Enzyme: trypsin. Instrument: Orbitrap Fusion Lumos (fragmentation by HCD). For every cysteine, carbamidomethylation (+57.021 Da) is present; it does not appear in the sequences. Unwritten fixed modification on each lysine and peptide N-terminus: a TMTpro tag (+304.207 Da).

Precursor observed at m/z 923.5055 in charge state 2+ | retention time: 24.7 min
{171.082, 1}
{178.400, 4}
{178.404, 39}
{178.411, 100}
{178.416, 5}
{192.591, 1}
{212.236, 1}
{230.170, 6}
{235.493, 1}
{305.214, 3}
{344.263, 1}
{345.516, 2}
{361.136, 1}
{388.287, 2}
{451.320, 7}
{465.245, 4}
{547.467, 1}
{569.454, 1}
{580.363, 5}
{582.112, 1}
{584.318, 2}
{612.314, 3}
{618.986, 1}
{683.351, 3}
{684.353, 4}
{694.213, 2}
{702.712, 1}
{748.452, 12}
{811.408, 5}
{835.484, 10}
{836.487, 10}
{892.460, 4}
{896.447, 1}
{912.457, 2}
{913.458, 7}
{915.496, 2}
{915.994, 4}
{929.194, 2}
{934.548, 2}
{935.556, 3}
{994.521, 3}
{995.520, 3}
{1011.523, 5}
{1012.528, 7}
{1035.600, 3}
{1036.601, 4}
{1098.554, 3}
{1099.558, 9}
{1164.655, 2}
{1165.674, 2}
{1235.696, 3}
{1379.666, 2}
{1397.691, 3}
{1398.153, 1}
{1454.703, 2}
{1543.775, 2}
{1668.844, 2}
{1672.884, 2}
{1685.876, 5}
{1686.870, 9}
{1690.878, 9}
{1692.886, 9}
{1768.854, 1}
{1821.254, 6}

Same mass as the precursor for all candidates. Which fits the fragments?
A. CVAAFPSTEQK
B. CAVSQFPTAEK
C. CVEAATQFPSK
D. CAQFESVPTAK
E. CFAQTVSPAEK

E (CFAQTVSPAEK). Count the b and y ions that match: 2 for A, 3 for B, 2 for C, 4 for D and 13 for E.

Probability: 0.99
Identified fragments: 451.320: y1, 580.363: y2, 748.452: y4, 835.484: y5, 934.548: y6, 1035.600: y7, 465.245: b1, 612.314: b2, 683.351: b3, 811.408: b4, 912.457: b5, 1011.523: b6, 1098.554: b7, 584.318: a2, 305.214: intact tag, 836.487: y5 13C, 1036.601: y7 13C